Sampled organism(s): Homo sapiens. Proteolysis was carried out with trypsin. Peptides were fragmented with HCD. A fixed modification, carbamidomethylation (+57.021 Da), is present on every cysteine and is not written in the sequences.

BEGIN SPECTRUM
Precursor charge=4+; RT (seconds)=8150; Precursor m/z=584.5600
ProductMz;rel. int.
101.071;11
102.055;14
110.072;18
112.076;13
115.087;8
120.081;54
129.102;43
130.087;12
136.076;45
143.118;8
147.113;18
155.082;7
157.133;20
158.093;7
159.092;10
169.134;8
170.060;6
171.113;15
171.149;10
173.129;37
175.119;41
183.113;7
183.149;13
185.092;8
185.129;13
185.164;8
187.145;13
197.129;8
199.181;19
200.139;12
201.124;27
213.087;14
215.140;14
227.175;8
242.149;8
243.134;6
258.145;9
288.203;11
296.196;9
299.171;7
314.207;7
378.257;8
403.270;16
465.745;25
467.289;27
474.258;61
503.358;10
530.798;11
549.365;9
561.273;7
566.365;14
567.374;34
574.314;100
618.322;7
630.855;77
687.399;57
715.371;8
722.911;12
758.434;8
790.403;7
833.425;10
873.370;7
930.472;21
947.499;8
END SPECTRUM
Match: LGSPDYGNSALLSLPGYRPTTR, very likely, 90%
Modified residues: none
Theoretical neutral mass: 2334.1968 Da
Mass error: +6.0 ppm
Bonds covered: 9 of 21
Source protein: Nuclear mitotic apparatus protein 1 (NUMA1, Q14980)
Location: 1860-1881
Stretches of unproven order: L1-G2, P4-S9, P15-T21
Fragment matches:
136.08 imm Y
143.12 a2
155.08 internal PG
157.13 internal AL-CO
158.09 y1-NH3
171.11 b2
173.13 internal LS-CO
175.12 y1
183.11 internal LS-H2O
185.09 internal SP
185.13 internal AL
199.18 internal LL-CO
201.12 internal LS
213.09 internal PD
227.18 internal LL
258.15 b3
296.20 internal LLS-H2O
314.21 internal LLS
465.75 y8-NH3++
530.80 y9++
574.31 y10++
630.86 y11++
687.40 y12++
722.91 y13++
833.43 y7-NH3
873.37 b9-H2O
930.47 y8-NH3
947.50 y8